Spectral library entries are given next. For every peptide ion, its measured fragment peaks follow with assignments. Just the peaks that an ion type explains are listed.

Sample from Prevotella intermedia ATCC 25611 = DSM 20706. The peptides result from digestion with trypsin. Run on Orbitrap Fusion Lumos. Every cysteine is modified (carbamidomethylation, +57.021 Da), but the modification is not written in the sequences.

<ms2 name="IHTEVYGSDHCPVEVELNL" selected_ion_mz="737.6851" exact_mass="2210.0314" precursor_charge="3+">
<mzs>110.071 132.102 136.075 169.133 197.128 215.139 223.155 228.134 229.118 243.134 246.145 251.150 326.171 342.203 352.199 357.159 481.241 486.203 580.310 641.272 650.276 739.331 743.375 748.337 748.838 803.852 804.355 812.858 853.383 862.389 917.908 926.914 1139.512 1299.541</mzs>
<intensities>27 11 24 11 20 14 16 27 57 10 41 100 18 9 21 8 16 10 19 11 30 9 11 24 31 25 27 77 12 29 14 27 10 17</intensities>
<ann>"Imm-H" "y1" "Imm-Y" "int(PV-28)" "int(PV)" "int(EL-28)" "a2" "y2-18" "y2-17" "int(EL)" "y2" "b2" "int(PVE)" "y3-17" "b3" "int(CPV)" "b4" "int(CPVE)" "b5" "b11-18(2+)" "b11(2+)" "b13-18(2+)" "b6" "b13(2+)" "b13(2+) M+1" "b14-18(2+)" "b14-18(2+) M+1" "b14(2+)" "b15-18(2+)" "b15(2+)" "b16-18(2+)" "b16(2+)" "b10" "b11"</ann>
</ms2>
Estimated confidence: near certain, 99%

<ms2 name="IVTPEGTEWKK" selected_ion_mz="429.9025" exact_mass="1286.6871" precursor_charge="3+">
<mzs>102.055 129.102 130.086 147.113 159.091 171.113 173.128 181.097 185.165 199.107 201.123 213.160 227.102 275.207 284.124 310.140 314.207 315.181 328.150 385.171 461.286 474.198 478.745 487.750 514.213 529.270 538.274 572.319 578.803 590.328 691.375 700.293 730.386 748.397 859.428 877.439 956.479 974.491</mzs>
<intensities>7 50 18 26 13 24 16 6 84 40 11 34 18 17 8 5 4 12 6 4 19 4 15 100 11 8 19 4 4 7 5 8 8 53 15 46 4 32</intensities>
<ann>"Imm-E" "y1-18" "y1-17" "y1" "Imm-W" "int(TP-28)" "int(VT-28)" "int(TP-18)" "a2" "int(TP)" "int(VT)" "b2" "int(PE)" "y2" "int(PEG)" "int(TPE-18)" "b3" "int(WK)" "int(TPE)" "int(TPEG)" "y3" "int(GTEW)" "y8-18(2+)" "y8(2+)" "int(PEGTE)" "y9-18(2+)" "y9(2+)" "y4-18" "y10-18(2+)" "y4" "y5" "int(PEGTEW)" "y6-18" "y6" "y7-18" "y7" "y8-18" "y8"</ann>
</ms2>
Estimated confidence: near certain, 99%

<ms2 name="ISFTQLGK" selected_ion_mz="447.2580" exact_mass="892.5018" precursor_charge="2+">
<mzs>86.096 120.080 129.102 147.112 173.128 201.123 204.133 230.114 317.218 546.326 693.391 780.425</mzs>
<intensities>100 34 11 15 24 13 13 10 21 21 12 32</intensities>
<ann>"Imm-L/I" "Imm-F" "y1-18" "y1" "a2" "b2" "y2" "int(TQ)" "y3" "y5" "y6" "y7"</ann>
</ms2>
Estimated confidence: near certain, 99%